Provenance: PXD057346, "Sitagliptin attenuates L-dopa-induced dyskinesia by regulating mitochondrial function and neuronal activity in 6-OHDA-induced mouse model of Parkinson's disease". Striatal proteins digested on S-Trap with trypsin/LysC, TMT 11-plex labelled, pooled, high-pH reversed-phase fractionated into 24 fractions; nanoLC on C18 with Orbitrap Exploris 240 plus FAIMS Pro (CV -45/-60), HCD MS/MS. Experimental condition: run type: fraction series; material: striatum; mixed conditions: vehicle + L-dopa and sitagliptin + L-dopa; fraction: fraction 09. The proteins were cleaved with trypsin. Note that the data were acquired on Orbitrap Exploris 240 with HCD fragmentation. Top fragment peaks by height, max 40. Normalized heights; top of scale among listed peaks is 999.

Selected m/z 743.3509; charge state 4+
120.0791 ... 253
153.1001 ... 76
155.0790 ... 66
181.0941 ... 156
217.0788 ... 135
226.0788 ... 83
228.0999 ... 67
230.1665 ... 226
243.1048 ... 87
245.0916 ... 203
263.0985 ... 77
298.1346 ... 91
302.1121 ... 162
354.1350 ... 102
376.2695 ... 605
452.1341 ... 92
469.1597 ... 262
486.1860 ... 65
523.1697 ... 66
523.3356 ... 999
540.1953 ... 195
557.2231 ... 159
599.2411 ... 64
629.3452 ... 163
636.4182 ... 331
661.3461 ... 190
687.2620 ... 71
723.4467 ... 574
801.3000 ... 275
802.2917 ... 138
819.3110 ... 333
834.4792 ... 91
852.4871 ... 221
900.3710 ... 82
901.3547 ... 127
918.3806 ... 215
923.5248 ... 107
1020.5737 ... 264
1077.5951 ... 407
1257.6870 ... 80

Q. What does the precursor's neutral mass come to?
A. In daltons, 2969.374, from (m/z − 1.00728) × 4.

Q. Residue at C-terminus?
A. K = lysine.

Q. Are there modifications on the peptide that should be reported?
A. Yes. Mods: oxidation on M17 and a TMT 6/10/11-plex tag on K25.

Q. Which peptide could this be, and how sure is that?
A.
1) QNQDAFDVIITDSSDPM[+15.9949]GPAESLFK[+229.1629], 95%

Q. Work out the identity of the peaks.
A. 120.08 -> imm. F, 155.08 -> int(GP), 217.08 -> int(TD), 226.08 -> b2-17, 230.17 -> tag ion, 243.10 -> b2, 245.09 -> int(PM[+15.9949]), 263.10 -> int(FD), 298.13 -> int(PAE), 302.11 -> int(PM[+15.9949]G), 354.14 -> b3-17, 376.27 -> y1, 469.16 -> b4-17, 486.19 -> b4, 523.34 -> y2, 540.20 -> b5-17, 557.22 -> b5, 599.24 -> int(PM[+15.9949]GPAE), 629.35 -> y10-64^2, 636.42 -> y3, 661.35 -> y10^2, 687.26 -> b6-17, 723.45 -> y4, 801.30 -> b7-18, 802.29 -> b7-17, 819.31 -> b7, 834.48 -> y5-18, 852.49 -> y5, 900.37 -> b8-18, 901.35 -> b8-17, 918.38 -> b8, 923.52 -> y6, 1020.57 -> y7, 1077.60 -> y8, 1257.69 -> y10-64